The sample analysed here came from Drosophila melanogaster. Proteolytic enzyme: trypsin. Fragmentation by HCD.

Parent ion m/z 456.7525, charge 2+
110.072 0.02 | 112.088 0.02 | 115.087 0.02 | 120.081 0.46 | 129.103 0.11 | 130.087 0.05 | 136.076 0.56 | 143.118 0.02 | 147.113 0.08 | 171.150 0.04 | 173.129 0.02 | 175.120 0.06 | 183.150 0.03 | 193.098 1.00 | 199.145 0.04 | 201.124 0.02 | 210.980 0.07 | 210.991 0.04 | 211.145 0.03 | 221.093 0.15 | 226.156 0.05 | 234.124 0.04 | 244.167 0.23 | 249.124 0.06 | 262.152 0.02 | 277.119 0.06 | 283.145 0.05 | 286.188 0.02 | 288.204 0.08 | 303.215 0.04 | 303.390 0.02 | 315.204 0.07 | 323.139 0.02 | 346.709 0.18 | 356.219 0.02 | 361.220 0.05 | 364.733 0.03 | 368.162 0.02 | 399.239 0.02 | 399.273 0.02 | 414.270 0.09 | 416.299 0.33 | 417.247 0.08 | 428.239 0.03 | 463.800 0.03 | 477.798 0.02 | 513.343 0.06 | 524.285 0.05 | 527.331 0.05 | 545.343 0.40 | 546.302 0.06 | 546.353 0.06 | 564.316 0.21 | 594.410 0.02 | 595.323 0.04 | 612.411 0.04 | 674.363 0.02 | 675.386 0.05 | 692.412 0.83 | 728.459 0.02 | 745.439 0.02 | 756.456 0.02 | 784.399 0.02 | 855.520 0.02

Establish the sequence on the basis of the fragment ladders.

The neutral mass calculated from the precursor m/z 456.7525 and charge 2+ is 911.490 Da.

Reading the y ions from the C-terminus, with water plus a proton (19.018) as the start:
y1 147.113: +128.095 = K
y2 303.215: +156.102 = R
y3 416.299: +113.084 = L/I
y4 545.343: +129.044 = E
y5 692.412: +147.069 = F
From: last y ion; to: whole peptide (MH+); difference: 220.09 = a gap that fits G + Y (order open)

b series, read from the N-terminus, beginning at a proton (1.007):
b2 221.093: +220.086 = a gap that fits G + Y (order open)
b3 368.162: +147.069 = F

Together the steps give {220.086}FELRK, with each open stretch written as its mass. Mass does not tell L from I, so L stands for either.

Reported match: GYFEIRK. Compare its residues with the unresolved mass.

220.086 = GY (calculated 220.085)
Peptide mass: 911.487 Da (calculated).

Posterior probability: 0.99
Fragment ions: y1 (147.113), y2 (303.215), y3 (416.299), y4 (545.343), y5 (692.412), y5++ (346.709), y6++ (428.239), b2 (221.093), b3 (368.162), y1-H2O (129.103), y1-NH3 (130.087), y2-NH3 (286.188), y3-NH3 (399.273), y4-H2O (527.331), y5-NH3 (675.386), a2 (193.098), FE-CO internal (249.124), FE internal (277.119), EIR internal (399.239), FEIR internal (546.302), imm R-NH3 (112.088), imm F (120.081), imm Y (136.076)
Probable co-eluting peptide: NFRKPLVVVAPK, charge 3, m/z 456.62; its peaks: y2 (244.167), y3 (315.204), y4 (414.270), y5 (513.343), y6 (612.411), b6 (756.456), b7 (855.520)